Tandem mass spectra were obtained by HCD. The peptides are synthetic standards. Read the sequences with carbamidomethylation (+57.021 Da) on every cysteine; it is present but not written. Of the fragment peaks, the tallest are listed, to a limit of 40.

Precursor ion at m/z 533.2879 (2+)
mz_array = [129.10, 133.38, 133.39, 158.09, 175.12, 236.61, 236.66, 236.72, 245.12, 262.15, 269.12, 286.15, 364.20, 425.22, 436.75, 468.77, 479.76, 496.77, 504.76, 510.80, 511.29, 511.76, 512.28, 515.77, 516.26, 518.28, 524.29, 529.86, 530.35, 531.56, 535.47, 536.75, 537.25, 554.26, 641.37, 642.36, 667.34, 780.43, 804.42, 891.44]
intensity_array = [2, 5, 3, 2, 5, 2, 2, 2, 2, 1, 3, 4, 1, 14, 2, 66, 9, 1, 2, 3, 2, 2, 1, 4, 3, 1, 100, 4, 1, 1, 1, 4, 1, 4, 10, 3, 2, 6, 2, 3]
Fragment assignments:
ion	m/z
y1-NH3	158.09
y1	175.12
y2-NH3	245.12
y2	262.15
b2-NH3	269.12
b2	286.15
y3	425.22
y7^2	468.77
precursor-H2O^2	524.29
y4	554.26
b5	641.37
y5	667.34
y6	780.43
b6	804.42
b7	891.44
Peptide: ERLLEYSR
Confidence in the match: very high
Modifications: none; Theoretical neutral mass: 1064.5615 Da; Mass error: -0.2 ppm; Share of listed intensity explained: 78%